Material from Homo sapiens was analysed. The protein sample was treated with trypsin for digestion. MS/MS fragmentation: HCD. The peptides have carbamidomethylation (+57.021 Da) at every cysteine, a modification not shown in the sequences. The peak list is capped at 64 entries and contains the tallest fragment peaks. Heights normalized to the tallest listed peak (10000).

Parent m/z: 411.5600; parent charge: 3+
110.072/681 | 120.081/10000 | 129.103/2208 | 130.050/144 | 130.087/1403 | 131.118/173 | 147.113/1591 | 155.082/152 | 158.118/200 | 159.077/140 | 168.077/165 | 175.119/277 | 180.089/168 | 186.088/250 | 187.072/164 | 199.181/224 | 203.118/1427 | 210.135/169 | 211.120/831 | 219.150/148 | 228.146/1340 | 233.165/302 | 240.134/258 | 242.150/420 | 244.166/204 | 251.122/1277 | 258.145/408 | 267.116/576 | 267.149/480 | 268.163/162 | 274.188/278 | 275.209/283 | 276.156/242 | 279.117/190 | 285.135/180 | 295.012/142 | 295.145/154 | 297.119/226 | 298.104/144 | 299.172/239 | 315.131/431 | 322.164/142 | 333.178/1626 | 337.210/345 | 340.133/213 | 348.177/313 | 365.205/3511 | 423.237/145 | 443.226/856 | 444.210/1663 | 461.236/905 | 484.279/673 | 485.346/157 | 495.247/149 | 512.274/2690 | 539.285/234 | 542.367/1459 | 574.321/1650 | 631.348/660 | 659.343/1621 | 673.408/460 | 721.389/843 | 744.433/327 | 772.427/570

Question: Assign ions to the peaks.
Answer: y1 +K (147.113), y2 +E (276.156), y3 +G (333.178), y4 +Q (461.236), y5 +L (574.321), y6 +F (721.389), b2 +AR (228.146), b3 +H (365.205), b4 +F (512.274), b5 +F (659.343), b6 +L (772.427), y1-H2O (129.103), y1-NH3 (130.087), y2-H2O (258.145), y4-H2O (443.226), y4-NH3 (444.210), b2-H2O (210.135), b2-NH3 (211.120), b3-NH3 (348.177), b4-NH3 (495.247), a3 (337.210), a4 (484.279), a5 (631.348), a6 (744.433), internal GE-CO (159.077), internal QG (186.088), internal GE (187.072), internal LQ (242.150), internal FF-CO (267.149), internal HF (285.135), internal FF (295.145), internal QGE-H2O (297.119), internal LQG (299.172), internal QGE (315.131), H immonium (110.072), F immonium (120.081)

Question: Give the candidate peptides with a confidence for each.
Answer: ARHFFLQGEK
ID confidence: probable, 90%